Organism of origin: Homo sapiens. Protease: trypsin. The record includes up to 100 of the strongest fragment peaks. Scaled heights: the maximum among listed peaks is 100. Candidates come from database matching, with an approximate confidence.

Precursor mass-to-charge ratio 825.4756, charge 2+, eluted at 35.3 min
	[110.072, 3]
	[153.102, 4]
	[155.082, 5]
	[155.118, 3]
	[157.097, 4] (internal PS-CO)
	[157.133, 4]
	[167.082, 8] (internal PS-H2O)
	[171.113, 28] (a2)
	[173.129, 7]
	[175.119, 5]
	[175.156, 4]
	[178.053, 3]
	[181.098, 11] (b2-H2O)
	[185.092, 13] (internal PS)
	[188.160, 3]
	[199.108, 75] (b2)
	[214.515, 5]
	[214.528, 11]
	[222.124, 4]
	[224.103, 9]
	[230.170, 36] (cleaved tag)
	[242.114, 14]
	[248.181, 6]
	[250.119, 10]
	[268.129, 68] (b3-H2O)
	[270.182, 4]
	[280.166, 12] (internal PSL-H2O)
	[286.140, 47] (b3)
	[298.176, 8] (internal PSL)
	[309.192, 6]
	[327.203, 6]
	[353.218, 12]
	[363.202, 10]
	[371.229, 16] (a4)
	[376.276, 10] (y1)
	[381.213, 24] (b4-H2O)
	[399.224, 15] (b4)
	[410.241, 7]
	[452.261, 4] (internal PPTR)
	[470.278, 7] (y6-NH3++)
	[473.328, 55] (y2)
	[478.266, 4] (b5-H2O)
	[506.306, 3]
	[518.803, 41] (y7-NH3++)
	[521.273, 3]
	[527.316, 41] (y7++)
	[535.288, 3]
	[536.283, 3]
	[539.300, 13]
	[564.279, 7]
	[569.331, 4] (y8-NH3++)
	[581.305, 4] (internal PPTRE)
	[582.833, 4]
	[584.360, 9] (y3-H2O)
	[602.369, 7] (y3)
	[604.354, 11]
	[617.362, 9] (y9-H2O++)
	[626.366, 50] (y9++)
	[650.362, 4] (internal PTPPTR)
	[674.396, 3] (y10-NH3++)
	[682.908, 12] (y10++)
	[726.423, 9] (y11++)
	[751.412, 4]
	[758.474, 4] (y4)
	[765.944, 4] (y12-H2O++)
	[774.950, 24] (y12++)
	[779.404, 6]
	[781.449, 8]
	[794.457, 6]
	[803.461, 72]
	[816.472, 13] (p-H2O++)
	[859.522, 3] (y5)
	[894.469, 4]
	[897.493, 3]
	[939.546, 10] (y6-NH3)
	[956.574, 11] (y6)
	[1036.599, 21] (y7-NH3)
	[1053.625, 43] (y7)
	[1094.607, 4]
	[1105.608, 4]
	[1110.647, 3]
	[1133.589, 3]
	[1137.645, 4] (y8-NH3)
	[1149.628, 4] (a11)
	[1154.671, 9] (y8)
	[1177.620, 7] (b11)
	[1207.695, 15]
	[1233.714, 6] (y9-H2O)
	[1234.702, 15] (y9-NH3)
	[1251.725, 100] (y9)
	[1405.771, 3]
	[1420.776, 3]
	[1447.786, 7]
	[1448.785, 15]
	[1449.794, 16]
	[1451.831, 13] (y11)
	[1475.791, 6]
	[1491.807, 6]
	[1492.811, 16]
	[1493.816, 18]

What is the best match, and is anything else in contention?
* TPSLPTPPTREPK(+229.16) | very high, 99%

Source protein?
Microtubule-associated protein tau (MAPT, P10636), residues 529 to 541.